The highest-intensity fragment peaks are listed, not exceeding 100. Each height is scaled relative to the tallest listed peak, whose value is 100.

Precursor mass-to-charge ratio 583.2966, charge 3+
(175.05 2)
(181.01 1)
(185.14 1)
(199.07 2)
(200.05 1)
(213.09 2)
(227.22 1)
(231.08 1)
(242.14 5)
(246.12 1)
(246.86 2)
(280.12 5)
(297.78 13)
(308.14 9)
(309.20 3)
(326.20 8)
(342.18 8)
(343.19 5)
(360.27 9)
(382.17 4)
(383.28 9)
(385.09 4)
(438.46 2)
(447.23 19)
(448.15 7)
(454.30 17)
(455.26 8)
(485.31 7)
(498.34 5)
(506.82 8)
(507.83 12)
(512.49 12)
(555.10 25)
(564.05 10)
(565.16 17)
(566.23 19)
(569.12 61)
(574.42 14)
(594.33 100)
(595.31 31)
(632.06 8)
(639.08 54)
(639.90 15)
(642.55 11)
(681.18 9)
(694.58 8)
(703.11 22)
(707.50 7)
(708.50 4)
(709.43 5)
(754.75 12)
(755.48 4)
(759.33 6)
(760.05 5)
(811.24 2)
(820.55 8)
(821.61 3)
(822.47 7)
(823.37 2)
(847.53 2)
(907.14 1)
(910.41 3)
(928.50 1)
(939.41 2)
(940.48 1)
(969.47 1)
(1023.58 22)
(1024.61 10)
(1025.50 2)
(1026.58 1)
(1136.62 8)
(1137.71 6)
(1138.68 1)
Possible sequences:
- ETLQDFH(+57.02)LIFSNAR (confidence 0.80)
- ETLQD(+57.02)FHLIFSNAR (confidence 0.05)
Positional isomers that this scan does not fully resolve.
Organism: Saccharomyces cerevisiae
Peak annotations (top candidate):
- 360.27: y3
- 447.23: y4
- 594.33: y5
- 297.78: y5²⁺
- 707.50: y6
- 820.55: y7
- 507.83: y8²⁺
- 639.08: y10²⁺
- 703.11: y11²⁺
- 759.33: y12²⁺
- 506.82: y12³⁺
- 342.18: y3-H2O
- 326.20: b3-H2O
- 454.30: b4-H2O
- 910.41: b7-H2O
- 1023.58: b8-H2O
- 512.49: b8-H2O²⁺
- 1136.62: b9-H2O
- 642.55: b10-H2O²⁺
- 569.12: b9-H2O²⁺ or b5-H2O
- 448.15: y4 M+1
- 595.31: y5 M+1
- 821.61: y7 M+1
- 1024.61: b8-H2O M+1
- 1137.71: b9-H2O M+1

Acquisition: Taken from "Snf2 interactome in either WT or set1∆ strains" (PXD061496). Organism: Saccharomyces cerevisiae. Protease used: trypsin. The peptides were measured on Orbitrap Fusion. Fragment masses are of low resolution, good to about 0.5 m/z.